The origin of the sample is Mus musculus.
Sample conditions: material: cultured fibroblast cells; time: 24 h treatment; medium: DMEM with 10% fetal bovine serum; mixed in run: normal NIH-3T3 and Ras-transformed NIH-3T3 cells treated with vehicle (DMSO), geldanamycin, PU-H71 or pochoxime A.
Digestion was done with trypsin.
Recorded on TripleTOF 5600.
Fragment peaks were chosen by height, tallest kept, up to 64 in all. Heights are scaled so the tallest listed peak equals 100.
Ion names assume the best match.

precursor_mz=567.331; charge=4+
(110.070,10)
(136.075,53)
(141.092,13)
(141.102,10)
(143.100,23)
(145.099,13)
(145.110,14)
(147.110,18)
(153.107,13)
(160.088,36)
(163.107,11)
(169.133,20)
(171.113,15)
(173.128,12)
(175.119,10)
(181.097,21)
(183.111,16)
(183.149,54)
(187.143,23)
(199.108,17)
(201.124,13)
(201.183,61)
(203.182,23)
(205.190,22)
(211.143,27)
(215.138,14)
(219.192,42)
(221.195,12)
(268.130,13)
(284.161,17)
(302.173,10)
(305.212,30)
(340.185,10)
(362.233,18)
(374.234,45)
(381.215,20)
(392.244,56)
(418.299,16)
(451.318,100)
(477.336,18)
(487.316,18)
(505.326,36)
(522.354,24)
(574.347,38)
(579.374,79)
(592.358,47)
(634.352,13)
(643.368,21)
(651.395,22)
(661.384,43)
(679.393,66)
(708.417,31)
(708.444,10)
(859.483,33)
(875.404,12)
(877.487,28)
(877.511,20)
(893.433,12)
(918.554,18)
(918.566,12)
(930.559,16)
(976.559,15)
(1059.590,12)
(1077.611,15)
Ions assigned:
451.32,y_1 +K(itraq8)
522.35,y_2 +A
579.37,y_3 +G
708.42,y_4 +E
918.55,y_6 +PL
392.24,b_1 +(itraq8)-S
505.33,b_2 +L
592.36,b_3 +S
679.39,b_4 +S
877.49,b_6 +PT
976.56,b_7 +V
1077.61,b_8 +T
487.32,b_2-H2O
574.35,b_3-H2O
661.38,b_4-H2O
859.48,b_6-H2O
1059.59,b_8-H2O
477.34,a_2
651.40,a_4
171.11,int(PT-CO)
173.13,int(LS-CO)
181.10,int(PT-H2O)
183.11,int(LS-H2O)
183.15,int(PL-CO)
187.14,int(TL-CO)
199.11,int(PT)
201.12,int(LS)
211.14,int(PL)
215.14,int(TL)
340.19,int(PLE)
305.21,cleaved tag
Suggested sequence: (itraq8)-SLSSPTVTLSAPLEGAK(itraq8) (99%)
Mods: an iTRAQ 8-plex tag on the N-terminus and an iTRAQ 8-plex tag on K17
Theoretical neutral mass: 2265.3041 Da
Matched intensity: 59%
Bond coverage: 12 of 16
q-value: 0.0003
Protein match: E3 ubiquitin-protein ligase NEDD4-like (Nedd4l, Q8CFI0)
Measured neutral mass: 2265.295 Da
Residues the ladder does not order: P5-T6, L9-A11, P12-L13